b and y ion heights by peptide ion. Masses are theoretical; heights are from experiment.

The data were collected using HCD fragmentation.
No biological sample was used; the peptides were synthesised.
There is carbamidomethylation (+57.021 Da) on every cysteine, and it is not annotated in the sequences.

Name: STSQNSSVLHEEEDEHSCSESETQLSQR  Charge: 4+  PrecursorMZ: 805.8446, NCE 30
<pre>
175.12:207 y1
189.09:967 b2
252.15:32 y4 2+
303.18:112 y2
366.70:42 y6 2+
390.21:663 y3
404.18:51 b4
503.29:736 y4
631.35:431 y5
732.40:556 y6
772.98:175 y19 3+
774.84:171 y13 2+
810.68:114 y20 3+
839.36:396 y14 2+
843.70:90 y21 3+
861.44:244 y7
872.71:155 y22 3+
896.87:58 y15 2+
901.72:385 y23 3+
939.73:889 y24 3+
948.47:499 y8
961.40:108 y16 2+
982.42:254 y25 3+
1011.43:999 y26 3+
1025.92:244 y17 2+
1077.52:245 y9
1090.44:358 y18 2+
1158.97:432 y19 2+
1164.55:245 y10
1215.51:292 y20 2+
1308.56:47 y22 2+
1324.58:261 y11
1411.61:218 y12
</pre>

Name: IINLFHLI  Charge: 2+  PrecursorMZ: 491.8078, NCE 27
<pre>
132.10:11 y1
227.18:328 b2
245.19:24 y2
341.22:123 b3
369.72:30 b6 2+
382.24:244 y3
435.27:25 y7 2+
454.30:7 b4
529.31:161 y4
642.40:114 y5
738.43:115 b6
756.44:999 y6
851.51:11 b7
869.52:256 y7
</pre>

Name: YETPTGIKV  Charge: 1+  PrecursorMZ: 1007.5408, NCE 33
<pre>
246.18:459 y2
293.11:431 b2
394.16:206 b3
416.29:209 y4
517.33:127 y5
614.39:999 y6
649.28:165 b6
715.43:451 y7
762.37:203 b7
844.48:73 y8
</pre>

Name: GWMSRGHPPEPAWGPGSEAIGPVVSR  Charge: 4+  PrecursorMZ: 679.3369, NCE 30
<pre>
175.12:57 y1
262.15:32 y2
279.17:164 y5 2+
307.68:48 y6 2+
361.22:98 y3
364.23:15 y7 2+
460.29:82 y4
557.34:549 y5
567.60:32 b16 3+
568.26:72 b10 2+
584.82:16 y12 2+
596.61:15 b17 3+
614.36:999 y6
652.30:153 b12 2+
663.30:14 b19 3+
727.45:357 y7
745.34:209 b13 2+
752.35:18 b22 3+
773.85:518 b14 2+
785.38:14 b23 3+
798.48:160 y8
812.36:253 b7
818.40:40 b24 3+
850.89:147 b16 2+
894.41:93 b17 2+
927.53:38 y9
958.93:283 b18 2+
994.45:361 b19 2+
1050.99:19 b20 2+
1071.58:18 y11
1079.50:16 b21 2+
1135.51:46 b10
1177.56:34 b23 2+
</pre>

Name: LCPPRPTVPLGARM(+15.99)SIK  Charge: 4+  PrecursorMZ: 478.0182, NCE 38
<pre>
147.11:999 y1
260.20:142 y2
274.12:785 b2
347.23:67 y3
389.72:78 y7 2+
446.26:122 y8 2+
481.28:47 y13 3+
494.26:36 y4
494.78:522 y9 2+
513.63:272 y14 3+
545.98:813 y15 3+
643.37:372 y12 2+
721.40:82 y6
721.42:82 y13 2+
769.95:384 y14 2+
778.42:738 y7
818.47:35 y15 2+
891.51:283 y8
988.56:367 y9
</pre>

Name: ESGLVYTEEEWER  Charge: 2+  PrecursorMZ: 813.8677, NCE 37
<pre>
175.12:220 y1
217.08:40 b2
274.10:323 b3
304.16:45 y2
387.19:143 b4
486.26:22 b5
490.24:177 y3
619.28:156 y4
748.33:188 y5
877.37:198 y6
978.42:490 y7
1141.48:999 y8
1240.55:397 y9
1353.63:20 y10
1410.65:34 y11
</pre>

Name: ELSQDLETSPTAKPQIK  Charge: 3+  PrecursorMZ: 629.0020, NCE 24
<pre>
147.11:21 y1
243.13:235 b2
260.20:16 y2
330.17:35 b3
393.25:11 y7 2+
441.77:185 y8 2+
458.22:17 b4
485.29:187 y9 2+
535.81:371 y10 2+
573.25:39 b5
600.34:644 y11 2+
656.88:513 y12 2+
686.34:15 b6
714.39:979 y13 2+
778.42:248 y14 2+
785.49:15 y7
815.38:19 b7
821.94:999 y15 2+
878.48:22 y16 2+
882.54:106 y8
969.57:29 y9
1070.62:30 y10
</pre>

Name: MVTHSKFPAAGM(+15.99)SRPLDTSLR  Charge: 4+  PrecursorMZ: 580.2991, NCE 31
<pre>
175.12:143 y1
231.12:206 b2
288.20:16 y2
332.16:56 b3
342.68:22 b6 2+
401.23:20 y7 2+
416.21:129 b7 2+
464.24:15 y13 3+
464.74:57 b8 2+
469.22:68 b4
476.28:371 y4
479.28:43 y8 2+
496.59:765 y14 3+
500.26:143 b9 2+
535.78:46 b10 2+
545.62:48 y15 3+
556.25:77 b5
588.31:28 y16 3+
591.31:54 y5
596.31:75 y10 2+
614.97:14 b17 3+
617.32:70 y17 3+
624.82:386 y11 2+
660.34:856 y12 2+
663.01:190 y18 3+
684.35:208 b6
695.86:660 y13 2+
696.69:396 y19 3+
715.36:21 b20 3+
729.72:101 y20 3+
744.39:999 y14 2+
801.45:113 y7
817.92:198 y15 2+
831.42:155 b7
881.97:66 y16 2+
925.48:207 y17 2+
</pre>

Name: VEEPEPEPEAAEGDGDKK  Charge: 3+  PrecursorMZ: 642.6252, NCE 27
<pre>
147.11:37 y1
229.12:662 b2
275.21:57 y2
358.16:291 b3
445.71:19 y9 2+
447.26:35 y4
558.76:293 y11 2+
584.26:50 b5
619.30:73 y6
671.81:758 y13 2+
736.33:80 y14 2+
748.35:40 y7
784.86:999 y15 2+
810.35:54 b7
819.38:51 y8
849.38:283 y16 2+
890.42:39 y9
913.90:78 y17 2+
1116.52:127 y11
1342.61:100 y13
</pre>

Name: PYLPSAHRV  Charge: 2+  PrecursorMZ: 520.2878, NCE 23
<pre>
261.12:472 b2
274.19:7 y2
333.69:40 y6 2+
374.21:386 b3
390.23:135 y7 2+
411.25:21 y3
461.75:26 b8 2+
471.26:30 b4
471.76:19 y8 2+
482.28:10 y4
569.32:25 y5
666.37:999 y6
766.39:8 b7
779.45:223 y7
942.52:52 y8
</pre>